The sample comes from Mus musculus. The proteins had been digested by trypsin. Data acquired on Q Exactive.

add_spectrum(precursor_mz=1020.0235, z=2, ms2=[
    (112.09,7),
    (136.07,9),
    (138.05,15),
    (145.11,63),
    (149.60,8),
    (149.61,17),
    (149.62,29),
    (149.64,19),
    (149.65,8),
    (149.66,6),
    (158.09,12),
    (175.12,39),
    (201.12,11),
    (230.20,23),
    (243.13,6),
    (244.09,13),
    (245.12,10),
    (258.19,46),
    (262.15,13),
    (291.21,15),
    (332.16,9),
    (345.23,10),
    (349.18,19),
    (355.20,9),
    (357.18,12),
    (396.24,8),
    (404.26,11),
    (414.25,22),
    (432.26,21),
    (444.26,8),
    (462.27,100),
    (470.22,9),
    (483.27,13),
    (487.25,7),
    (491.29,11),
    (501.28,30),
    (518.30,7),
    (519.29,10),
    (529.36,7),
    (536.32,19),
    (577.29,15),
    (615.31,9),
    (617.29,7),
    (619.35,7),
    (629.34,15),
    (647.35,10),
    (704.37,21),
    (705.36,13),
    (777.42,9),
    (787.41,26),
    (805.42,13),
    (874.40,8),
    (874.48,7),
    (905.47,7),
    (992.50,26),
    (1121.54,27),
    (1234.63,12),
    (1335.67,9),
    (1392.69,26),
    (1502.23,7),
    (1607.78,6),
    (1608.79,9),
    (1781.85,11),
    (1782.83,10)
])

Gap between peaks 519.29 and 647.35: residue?
The separation is 128.06, consistent with glutamine (Q) at residue mass 128.06.

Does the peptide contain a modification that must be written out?
Yes. Modification list: an iTRAQ 4-plex tag on the N-terminus.

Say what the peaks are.
y1 +R at 175.12, y2 +S at 262.15, y3 +S at 349.18, y4 +I at 462.27, y5 +D at 577.29, y8 +SLQ at 905.47, y9 +S at 992.50, y10 +E at 1121.54, y11 +I at 1234.63, y12 +T at 1335.67, y13 +G at 1392.69, y15 +SQ at 1607.78, y17 +SS at 1781.85, b1 +[iTRAQ4plex]-L at 258.19, b2 +S at 345.23, b3 +S at 432.26, b4 +S at 519.29, b5 +Q at 647.35, b6 +G at 704.37, b7 +T at 805.42, y1-NH3 at 158.09, y2-NH3 at 245.12, y3-NH3 at 332.16, y4-H2O at 444.26, b3-H2O at 414.25, b4-H2O at 501.28, b5-H2O at 629.34, b7-H2O at 787.41, a1 at 230.20, a3 at 404.26, a4 at 491.29, a5 at 619.35, a7 at 777.42, int SL at 201.12, int IE at 243.13, int QD at 244.09, int LQD at 357.18, imm(R-NH3) at 112.09, intact tag at 145.11, y15 isotope at 1608.79

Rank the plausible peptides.
[iTRAQ4plex]-LSSSQGTIESSLQDISSR (near certain)

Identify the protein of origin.
Serine/threonine-protein kinase TBK1 (Tbk1, Q9WUN2), residues 508 to 525.

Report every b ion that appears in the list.
b1, b2, b3, b4, b5, b6 and b7.